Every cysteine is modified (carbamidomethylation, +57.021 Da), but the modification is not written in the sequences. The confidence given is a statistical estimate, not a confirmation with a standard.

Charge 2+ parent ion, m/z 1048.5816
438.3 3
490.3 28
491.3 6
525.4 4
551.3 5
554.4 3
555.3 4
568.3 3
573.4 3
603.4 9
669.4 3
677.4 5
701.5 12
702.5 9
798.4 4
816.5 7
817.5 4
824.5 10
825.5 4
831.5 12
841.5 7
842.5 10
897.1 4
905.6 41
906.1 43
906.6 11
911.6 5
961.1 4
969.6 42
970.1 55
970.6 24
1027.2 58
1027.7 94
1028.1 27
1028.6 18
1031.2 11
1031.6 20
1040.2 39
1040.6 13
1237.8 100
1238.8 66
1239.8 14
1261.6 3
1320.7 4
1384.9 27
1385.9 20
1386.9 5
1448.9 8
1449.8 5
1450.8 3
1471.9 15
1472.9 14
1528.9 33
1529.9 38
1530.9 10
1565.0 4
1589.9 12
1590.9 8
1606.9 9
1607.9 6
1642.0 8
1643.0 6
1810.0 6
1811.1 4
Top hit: [+43.0058]-DKPALGSFPLPVEVIPFAR (90%)
Elemental formula: C99H154N24O26; Precursor mass error: +1.0 ppm; Explained intensity: 59%; Bonds covered: 12 of 18; Protein match: Ribose-5-phosphate isomerase A (rpiA, A0A1E7YMQ5); Position in protein: 122-140; Taxon: Acidithiobacillus caldus; Precursor neutral mass: 2095.149 Da; Stretches of unproven order: P3-A4, P9-L10, P11-V12, P16-R19
Labelled peaks: 1237.8 is y11, 1027.7 is y9, 1238.8 is y11 isotope, 969.6 is y18(2+), 905.6 is y17(2+), 1529.9 is y14 isotope, 1528.9 is y14, 490.3 is y4, 1384.9 is y12, 1385.9 is y12 isotope, 1471.9 is y13, 1472.9 is y13 isotope, 831.5 is y7, 1589.9 is b15-NH3, 842.5 is b8-NH3, 702.5 is y6, 1606.9 is b15, 603.4 is y5, 1642.0 is y15, 1590.9 is b15-NH3 isotope, 841.5 is b8-H2O, 491.3 is y4 isotope, 1643.0 is y15 isotope, 1810.0 is y17, 1607.9 is b15 isotope, 551.3 is b5-NH3, 1811.1 is y17 isotope, 568.3 is b5, 438.3 is b4-NH3

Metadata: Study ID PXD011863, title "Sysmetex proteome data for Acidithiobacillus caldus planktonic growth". The sample under study is from Acidithiobacillus caldus. Conditions of this sample: material: planktonic cells. The proteins had been digested by trypsin. The spectra were recorded on LTQ Orbitrap Elite. Fragment tolerance: 0.5 m/z.